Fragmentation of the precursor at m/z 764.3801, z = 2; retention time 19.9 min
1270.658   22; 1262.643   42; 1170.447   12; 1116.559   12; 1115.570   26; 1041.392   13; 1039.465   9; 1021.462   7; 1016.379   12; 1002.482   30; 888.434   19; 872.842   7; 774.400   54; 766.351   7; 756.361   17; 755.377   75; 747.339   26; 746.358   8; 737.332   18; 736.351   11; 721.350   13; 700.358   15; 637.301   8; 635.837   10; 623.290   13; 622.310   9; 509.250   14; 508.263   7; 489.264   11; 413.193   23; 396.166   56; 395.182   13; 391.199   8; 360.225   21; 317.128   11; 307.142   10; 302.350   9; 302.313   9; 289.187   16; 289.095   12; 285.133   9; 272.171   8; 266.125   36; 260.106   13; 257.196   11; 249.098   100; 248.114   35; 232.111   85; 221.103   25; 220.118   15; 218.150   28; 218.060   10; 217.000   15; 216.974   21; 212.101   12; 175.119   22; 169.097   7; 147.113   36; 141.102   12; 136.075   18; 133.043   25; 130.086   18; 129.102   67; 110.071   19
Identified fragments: y_1 +K (147.11) | y_2 +A (218.15) | y_3 +A (289.19) | y_4 +A (360.23) | y_5 +E (489.26) | y_8 +PST (774.40) | y_9 +N (888.43) | y_10 +N (1002.48) | y_11 +L (1115.57) | y_12 +F (1262.64) | y_13++ +H (700.36) | b_2 +QH (266.13) | b_3 +F (413.19) | y_1-H2O (129.10) | y_1-NH3 (130.09) | b_2-H2O (248.11) | b_2-NH3 (249.10) | b_3-H2O (395.18) | b_3-NH3 (396.17) | b_4-H2O (508.26) | b_4-NH3 (509.25) | b_5-H2O (622.31) | b_5-NH3 (623.29) | b_6-H2O (736.35) | b_6-NH3 (737.33) | parent-H2O++ (755.38) | int. NP (212.10) | int. HF (285.13) | imm(H) (110.07)
Peptide call: QHFLNNPSTEAAAK
Probability correct: 99%
Molecular formula: C66H102N20O22
Precursor error: -1.4 ppm
Backbone bonds with an ion: 11 of 13
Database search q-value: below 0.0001
Neutral mass: 1526.746 Da

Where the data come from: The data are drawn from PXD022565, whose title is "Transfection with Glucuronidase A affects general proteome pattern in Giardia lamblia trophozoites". Species: Giardia duodenalis assemblage B. Sample details: strain: WBC6; material: trophozoites; genotype: wild type (untransfected); medium: modified TYI-S-33. Enzyme used for proteolysis: trypsin. These are HCD spectra acquired on Q Exactive HF.